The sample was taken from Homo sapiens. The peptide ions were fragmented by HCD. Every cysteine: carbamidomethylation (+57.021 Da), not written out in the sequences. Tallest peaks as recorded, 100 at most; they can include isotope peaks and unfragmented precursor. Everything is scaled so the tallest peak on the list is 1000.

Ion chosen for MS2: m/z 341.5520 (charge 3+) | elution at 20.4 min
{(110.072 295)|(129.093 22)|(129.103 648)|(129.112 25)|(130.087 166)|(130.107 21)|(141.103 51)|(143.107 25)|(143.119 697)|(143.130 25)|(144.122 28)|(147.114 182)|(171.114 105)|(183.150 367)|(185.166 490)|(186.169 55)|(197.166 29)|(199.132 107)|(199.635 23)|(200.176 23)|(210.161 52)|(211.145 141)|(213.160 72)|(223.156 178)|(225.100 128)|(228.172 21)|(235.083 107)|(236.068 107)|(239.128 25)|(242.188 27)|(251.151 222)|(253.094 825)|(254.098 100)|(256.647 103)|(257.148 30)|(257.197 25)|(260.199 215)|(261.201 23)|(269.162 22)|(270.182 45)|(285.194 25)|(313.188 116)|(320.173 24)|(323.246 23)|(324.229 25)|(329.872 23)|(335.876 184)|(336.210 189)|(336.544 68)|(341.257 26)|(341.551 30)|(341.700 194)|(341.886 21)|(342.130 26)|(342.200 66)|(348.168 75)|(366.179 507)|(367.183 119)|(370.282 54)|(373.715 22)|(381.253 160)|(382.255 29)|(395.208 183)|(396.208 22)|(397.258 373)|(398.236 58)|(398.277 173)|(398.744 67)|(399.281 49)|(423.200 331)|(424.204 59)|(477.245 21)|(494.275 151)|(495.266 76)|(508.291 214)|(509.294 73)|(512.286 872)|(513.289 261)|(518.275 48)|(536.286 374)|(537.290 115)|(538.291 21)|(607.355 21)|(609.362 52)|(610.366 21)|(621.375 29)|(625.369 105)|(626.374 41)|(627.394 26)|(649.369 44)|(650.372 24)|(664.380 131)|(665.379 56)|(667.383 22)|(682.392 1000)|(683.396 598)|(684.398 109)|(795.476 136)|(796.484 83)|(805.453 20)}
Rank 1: KVIGIDHIK
Conf.: very strong
Alternative assignments: none found
Modified residues: none
Chemical formula: C47H83N13O12
Cleavages seen: 7 of 8
Protein match: Protein-L-isoaspartate(D-aspartate) O-methyltransferase (PCMT1, P22061)
Location: 105-113
Neutral mass: 1021.634 Da
Assigned peaks: y1 +K (147.114), y2 +I (260.199), y3 +H (397.258), y3(2+) (199.132), y4 +D (512.286), y4(2+) (256.647), y5 +I (625.369), y5(2+) (313.188), y6 +G (682.392), y7 +I (795.476), b2 +KV (228.172), b4 +IG (398.277), y1-H2O (129.103), y1-NH3 (130.087), y2-H2O (242.188), y4-H2O (494.275), y5-H2O (607.355), y6-H2O (664.380), b2-H2O (210.161), b2-NH3 (211.145), b3-H2O (323.246), b3-NH3 (324.229), b4-NH3 (381.253), b6-NH3 (609.362), b7-NH3(2+) (373.715), a2 (200.176), a4 (370.282), precursor-NH3(3+) (335.876), precursor(3+) (341.551), internal-IG-CO (143.119), internal-IG (171.114), internal-VI-CO (185.166), internal-VI (213.160), internal-HI-CO (223.156), internal-DH-CO (225.100), internal-HI (251.151), internal-DH (253.094), internal-VIG (270.182), internal-IDH (366.179), internal-GIDH (423.200), imm. H (110.072), y1-H2O isotope (130.107), internal-IG-CO isotope (144.122), internal-VI-CO isotope (186.169), y3(2+) isotope (199.635), internal-DH isotope (254.098), y4(2+) isotope (257.148), y2 isotope (261.201), precursor-NH3(3+) isotope (336.210), precursor-NH3(3+) 2nd isotope (336.544), precursor(3+) isotope (341.886), internal-IDH isotope (367.183), b4-NH3 isotope (382.255), b4 isotope (399.281), internal-GIDH isotope (424.204), y4 isotope (513.289), b6-NH3 isotope (610.366), y5 isotope (626.374), y6-H2O isotope (665.379), y6 isotope (683.396), y6 2nd isotope (684.398), y7 isotope (796.484)